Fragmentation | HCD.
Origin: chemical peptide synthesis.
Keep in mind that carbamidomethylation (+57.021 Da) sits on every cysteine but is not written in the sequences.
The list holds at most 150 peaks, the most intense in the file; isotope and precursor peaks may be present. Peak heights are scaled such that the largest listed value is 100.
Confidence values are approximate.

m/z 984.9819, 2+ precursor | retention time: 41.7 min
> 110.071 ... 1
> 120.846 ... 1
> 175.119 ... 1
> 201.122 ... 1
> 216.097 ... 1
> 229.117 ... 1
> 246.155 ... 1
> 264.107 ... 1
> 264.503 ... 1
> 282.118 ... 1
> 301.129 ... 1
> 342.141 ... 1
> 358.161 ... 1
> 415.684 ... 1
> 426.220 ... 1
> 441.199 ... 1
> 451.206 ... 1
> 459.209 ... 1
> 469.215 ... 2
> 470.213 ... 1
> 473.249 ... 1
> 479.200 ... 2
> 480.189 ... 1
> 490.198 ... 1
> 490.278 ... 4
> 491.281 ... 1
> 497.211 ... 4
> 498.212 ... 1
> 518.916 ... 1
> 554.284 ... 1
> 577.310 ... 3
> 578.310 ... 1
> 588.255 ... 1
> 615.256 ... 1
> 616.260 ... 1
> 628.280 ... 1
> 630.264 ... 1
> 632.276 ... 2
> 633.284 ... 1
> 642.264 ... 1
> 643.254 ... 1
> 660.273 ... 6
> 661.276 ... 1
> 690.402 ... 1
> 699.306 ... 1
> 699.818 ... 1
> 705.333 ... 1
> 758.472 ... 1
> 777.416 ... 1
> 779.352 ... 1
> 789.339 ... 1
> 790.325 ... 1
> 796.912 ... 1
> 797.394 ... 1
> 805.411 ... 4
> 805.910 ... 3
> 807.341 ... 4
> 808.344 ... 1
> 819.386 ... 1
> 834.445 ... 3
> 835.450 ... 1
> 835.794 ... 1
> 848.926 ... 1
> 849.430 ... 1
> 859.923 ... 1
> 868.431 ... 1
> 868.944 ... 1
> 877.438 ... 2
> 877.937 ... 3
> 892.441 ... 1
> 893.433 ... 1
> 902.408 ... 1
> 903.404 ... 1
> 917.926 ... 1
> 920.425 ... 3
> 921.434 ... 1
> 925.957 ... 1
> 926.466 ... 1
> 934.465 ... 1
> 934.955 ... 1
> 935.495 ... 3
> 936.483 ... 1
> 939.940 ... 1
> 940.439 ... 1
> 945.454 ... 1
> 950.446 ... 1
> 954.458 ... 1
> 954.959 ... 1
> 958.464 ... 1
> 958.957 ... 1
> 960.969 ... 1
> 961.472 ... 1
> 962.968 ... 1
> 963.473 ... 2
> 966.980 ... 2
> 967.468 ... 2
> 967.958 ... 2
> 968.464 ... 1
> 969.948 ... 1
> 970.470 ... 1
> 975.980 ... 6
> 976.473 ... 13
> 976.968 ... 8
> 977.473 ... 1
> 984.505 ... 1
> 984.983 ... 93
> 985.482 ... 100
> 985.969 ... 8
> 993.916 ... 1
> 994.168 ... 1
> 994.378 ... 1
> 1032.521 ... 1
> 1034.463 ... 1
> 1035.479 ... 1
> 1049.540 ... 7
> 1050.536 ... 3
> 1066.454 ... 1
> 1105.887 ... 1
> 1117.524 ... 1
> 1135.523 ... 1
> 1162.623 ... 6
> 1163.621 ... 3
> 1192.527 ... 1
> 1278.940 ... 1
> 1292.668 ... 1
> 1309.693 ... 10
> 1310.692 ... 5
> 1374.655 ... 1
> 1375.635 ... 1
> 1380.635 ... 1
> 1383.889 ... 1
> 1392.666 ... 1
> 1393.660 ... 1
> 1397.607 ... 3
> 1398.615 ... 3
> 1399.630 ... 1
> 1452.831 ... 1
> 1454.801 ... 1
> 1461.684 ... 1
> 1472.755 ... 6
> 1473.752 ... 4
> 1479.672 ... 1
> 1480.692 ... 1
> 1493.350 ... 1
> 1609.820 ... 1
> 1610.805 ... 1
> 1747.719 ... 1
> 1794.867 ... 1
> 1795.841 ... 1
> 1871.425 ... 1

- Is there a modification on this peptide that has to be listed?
  Negative.

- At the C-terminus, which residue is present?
  R (arginine).

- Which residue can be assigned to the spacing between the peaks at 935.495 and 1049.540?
  Observed 114.045, residue mass 114.043, matched to asparagine (N).

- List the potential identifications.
  1. TNGSHYFLNTGSLSPFAR (confidence 99%)

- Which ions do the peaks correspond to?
  110.071 imm H, 175.119 y1, 201.122 internal SL, 216.097 b2, 246.155 y2, 264.107 internal GSH-H2O, 282.118 internal GSH, 301.129 internal HY, 342.141 b4-H2O, 469.215 a5, 473.249 y4-NH3, 479.200 b5-H2O, 480.189 b5-NH3, 490.278 y4, 491.281 y4 13C, 497.211 b5, 498.212 b5 13C, 577.310 y5, 578.310 y5 13C, 588.255 b11-NH3++, 632.276 a6, 633.284 a6 13C, 642.264 b6-H2O, 643.254 b6-NH3, 660.273 b6, 661.276 b6 13C, 690.402 y6, 777.416 y7, 779.352 a7, 789.339 b7-H2O, 790.325 b7-NH3, 805.411 y14++, 805.910 y14++ 13C, 807.341 b7, 808.344 b7 13C, 834.445 y8, 835.450 y8 13C, 848.926 y15++, 849.430 y15++ 13C, 868.431 y16-H2O++, 877.438 y16++, 877.937 y16++ 13C, 902.408 b8-H2O, 903.404 b8-H2O 13C, 920.425 b8, 921.434 b8 13C, 925.957 y17-NH3++, 926.466 y17-NH3++ 13C, 934.465 y17++, 935.495 y9, 975.980 precursor-H2O++, 976.473 precursor-NH3++, 976.968 precursor-NH3++ 13C, 977.473 precursor-NH3++ 13C2, 984.983 precursor++, 985.482 precursor++ 13C, 1032.521 y10-NH3, 1034.463 b9, 1049.540 y10, 1050.536 y10 13C, 1135.523 b10, 1162.623 y11, 1163.621 y11 13C, 1192.527 b11, 1292.668 y12-NH3, 1309.693 y12, 1310.692 y12 13C, 1374.655 b13-H2O, 1375.635 b13-NH3, 1392.666 b13, 1393.660 b13 13C, 1461.684 b14-H2O, 1472.755 y13, 1473.752 y13 13C, 1479.672 b14, 1609.820 y14, 1794.867 b17

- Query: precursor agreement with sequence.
  Calculated m/z 984.9818 implies an error of +0.1 ppm.

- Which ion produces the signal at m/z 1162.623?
  You are looking at y11 at m/z 1162.623, which corresponds to the last 11 residues (LNTGSLSPFAR), charge 1+.